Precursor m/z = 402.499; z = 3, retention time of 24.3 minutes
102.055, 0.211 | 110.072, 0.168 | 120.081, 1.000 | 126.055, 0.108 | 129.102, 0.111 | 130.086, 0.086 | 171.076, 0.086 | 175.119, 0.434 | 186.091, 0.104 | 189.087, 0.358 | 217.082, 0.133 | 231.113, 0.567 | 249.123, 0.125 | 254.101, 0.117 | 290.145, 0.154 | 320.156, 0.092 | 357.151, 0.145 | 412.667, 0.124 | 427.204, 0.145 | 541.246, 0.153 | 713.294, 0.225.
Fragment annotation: 102.055 a1, 110.072 H immonium, 120.081 F immonium, 175.119 y1, 189.087 internal-SE-CO, 217.082 internal-SE, 249.123 a2, 290.145 y2, 357.151 y6^2, 412.667 y7-H2O^2, 427.204 y3, 541.246 y4, 713.294 y6
Assignment: EFSEGDNHDR, 99%
Modified residues: none | Elemental formula: C48H68N16O21 | Theoretical neutral mass: 1204.4745 Da | Bond coverage: 5 of 9 | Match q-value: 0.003 | From protein: Clusterin (CLU, Q29482) | Protein positions: 273-282 | Species: Equus caballus | Specificity: one end was not made by the enzyme

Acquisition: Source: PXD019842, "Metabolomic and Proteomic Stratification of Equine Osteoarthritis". The analysed material came from Equus caballus. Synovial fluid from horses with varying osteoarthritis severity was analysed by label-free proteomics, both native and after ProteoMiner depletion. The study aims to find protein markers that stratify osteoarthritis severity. Sample conditions: material: synovial fluid; extract: ProteoMiner depleted. Protease used: trypsin. What were the spectra measured on? Q Exactive.